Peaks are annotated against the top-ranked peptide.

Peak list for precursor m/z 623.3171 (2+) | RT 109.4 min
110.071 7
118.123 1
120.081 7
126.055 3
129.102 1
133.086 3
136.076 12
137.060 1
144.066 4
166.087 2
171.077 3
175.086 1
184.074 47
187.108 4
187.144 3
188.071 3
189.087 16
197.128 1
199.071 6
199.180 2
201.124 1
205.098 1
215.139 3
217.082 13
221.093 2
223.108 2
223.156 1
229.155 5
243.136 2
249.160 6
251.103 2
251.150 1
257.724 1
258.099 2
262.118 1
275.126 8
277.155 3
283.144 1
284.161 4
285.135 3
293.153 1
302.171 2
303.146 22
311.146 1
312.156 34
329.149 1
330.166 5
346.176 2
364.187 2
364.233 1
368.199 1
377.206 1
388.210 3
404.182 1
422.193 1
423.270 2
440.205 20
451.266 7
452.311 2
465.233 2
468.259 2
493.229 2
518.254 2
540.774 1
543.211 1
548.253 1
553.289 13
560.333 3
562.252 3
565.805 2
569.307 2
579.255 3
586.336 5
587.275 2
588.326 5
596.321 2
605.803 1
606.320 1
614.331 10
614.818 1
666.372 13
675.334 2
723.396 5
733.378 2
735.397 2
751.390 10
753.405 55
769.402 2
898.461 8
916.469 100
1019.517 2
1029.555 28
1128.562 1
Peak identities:
y1 +F 166.09
y2 +H 303.15
y3 +H 440.21
y4 +L 553.29
y5 +I 666.37
y6 +S 753.41
y6++ 377.21
y7 +Y 916.47
y8 +I 1029.56
y9++ +T 565.81
b2 +DT 217.08
b3 +I 330.17
b4 +Y 493.23
b9++ 540.77
y2-H2O 285.14
y3-H2O 422.19
y6-H2O 735.40
y6-H2O++ 368.20
y7-H2O 898.46
b2-H2O 199.07
b3-H2O 312.16
b5-H2O 562.25
b6-H2O 675.33
a2 189.09
a3 302.17
a4 465.23
internal TI-CO 187.14
internal TI-H2O 197.13
internal SI 201.12
internal TI 215.14
internal YS-CO 223.11
internal LH-CO 223.16
internal IY-CO 249.16
internal YS 251.10
internal LH 251.15
internal HH 275.13
internal IY 277.16
internal IYS-H2O 346.18
internal IYS 364.19
internal ILH 364.23
internal LHH 388.21
internal SILH 451.27
imm. H 110.07
imm. F 120.08
imm. Y 136.08
Call: DTIYSILHHF
How sure: confident
Runners-up: none
PTMs: none
Molecular formula: C59H84N14O16
Calculated monoisotopic mass: 1244.6190 Da
Error: +0.5 ppm
Share of listed intensity explained: 72%
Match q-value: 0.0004
Protein match: Condensin complex subunit 1 (NCAPD2, Q15021)
Protein positions: 61-70
Taxon: Homo sapiens
Measured neutral mass: 1244.620 Da
Residues whose order the peaks leave open: none

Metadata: Sample organism: Homo sapiens. Recorded for this sample: material: primary tumor tissue (large intestine); clinical group: colorectal adenocarcinoma; extract: HLA class I peptides (W6/32 immunoprecipitation). The peptides went into the measurement without being digested by a protease. The instrument used was Orbitrap Ascend.